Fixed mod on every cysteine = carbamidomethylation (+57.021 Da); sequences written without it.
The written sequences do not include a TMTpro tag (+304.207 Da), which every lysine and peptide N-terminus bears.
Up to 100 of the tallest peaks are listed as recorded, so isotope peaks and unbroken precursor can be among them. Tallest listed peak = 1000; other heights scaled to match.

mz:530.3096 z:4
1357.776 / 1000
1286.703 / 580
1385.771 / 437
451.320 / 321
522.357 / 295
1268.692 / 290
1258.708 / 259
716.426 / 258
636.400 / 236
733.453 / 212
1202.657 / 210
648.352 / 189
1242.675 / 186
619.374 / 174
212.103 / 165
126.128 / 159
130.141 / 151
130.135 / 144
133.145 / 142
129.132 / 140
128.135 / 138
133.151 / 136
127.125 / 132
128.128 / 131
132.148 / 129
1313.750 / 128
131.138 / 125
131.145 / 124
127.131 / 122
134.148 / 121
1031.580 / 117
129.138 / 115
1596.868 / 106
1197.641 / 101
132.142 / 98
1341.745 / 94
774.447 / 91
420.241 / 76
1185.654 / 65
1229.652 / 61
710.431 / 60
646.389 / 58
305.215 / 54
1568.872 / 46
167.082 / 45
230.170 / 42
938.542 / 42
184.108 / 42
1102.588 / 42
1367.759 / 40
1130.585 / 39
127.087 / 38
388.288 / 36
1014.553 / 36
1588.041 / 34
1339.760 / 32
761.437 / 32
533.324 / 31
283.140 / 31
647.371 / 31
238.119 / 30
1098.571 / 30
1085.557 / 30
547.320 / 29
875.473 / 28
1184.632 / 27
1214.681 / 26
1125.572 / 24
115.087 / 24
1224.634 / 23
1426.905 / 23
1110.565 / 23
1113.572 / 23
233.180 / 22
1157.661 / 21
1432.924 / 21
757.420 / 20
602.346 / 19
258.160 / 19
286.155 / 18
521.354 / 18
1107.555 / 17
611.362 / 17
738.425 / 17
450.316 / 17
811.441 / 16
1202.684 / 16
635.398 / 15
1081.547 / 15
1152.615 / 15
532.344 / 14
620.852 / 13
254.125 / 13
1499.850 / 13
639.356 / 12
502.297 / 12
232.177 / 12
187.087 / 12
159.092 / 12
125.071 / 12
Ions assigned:
m/z 1357.776: y10
m/z 1286.703: b9
m/z 1385.771: b10
m/z 451.320: y1
m/z 522.357: y2
m/z 1268.692: b9-18
m/z 1258.708: a9
m/z 716.426: y4-17
m/z 636.400: y3
m/z 733.453: y4
m/z 648.352: b3
m/z 619.374: y3-17
m/z 212.103: int(PN)
m/z 126.128: reporter
m/z 130.141: reporter
m/z 130.135: reporter
m/z 133.145: reporter
m/z 129.132: reporter
m/z 128.135: reporter
m/z 133.151: reporter
m/z 127.125: reporter
m/z 128.128: reporter
m/z 132.148: reporter
m/z 131.138: reporter
m/z 131.145: reporter
m/z 127.131: reporter
m/z 134.148: reporter
m/z 1031.580: b6
m/z 129.138: reporter
m/z 1596.868: b12
m/z 132.142: reporter
m/z 420.241: b1
m/z 1185.654: b8
m/z 305.215: intact tag
m/z 1568.872: y12-17
m/z 184.108: int(PN-28)
m/z 1367.759: b10-18
m/z 1014.553: b6-17
m/z 761.437: b4
m/z 533.324: b2
m/z 283.140: int(PNA)
m/z 875.473: b5
m/z 1157.661: a8
Suggested sequence: DLDINRPGTVPNAK
Posterior probability: 0.99
Mods: only the fixed ones
Molecular formula: C80[13C]14H158N22[15N]4O28
Mass error: +0.1 ppm
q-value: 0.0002
Protein's organism: Rattus norvegicus
Order taken from the database: P7-G8

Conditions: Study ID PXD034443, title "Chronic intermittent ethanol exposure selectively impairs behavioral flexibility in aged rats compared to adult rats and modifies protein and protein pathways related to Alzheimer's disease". Species: Rattus norvegicus. Recorded for this sample: material: hippocampus; time: young adult (8 weeks old at start); tmt mix: ethanol gavage and water gavage rats; fraction: 2. Proteolysis was carried out with trypsin. Analysis was carried out on Q Exactive HF.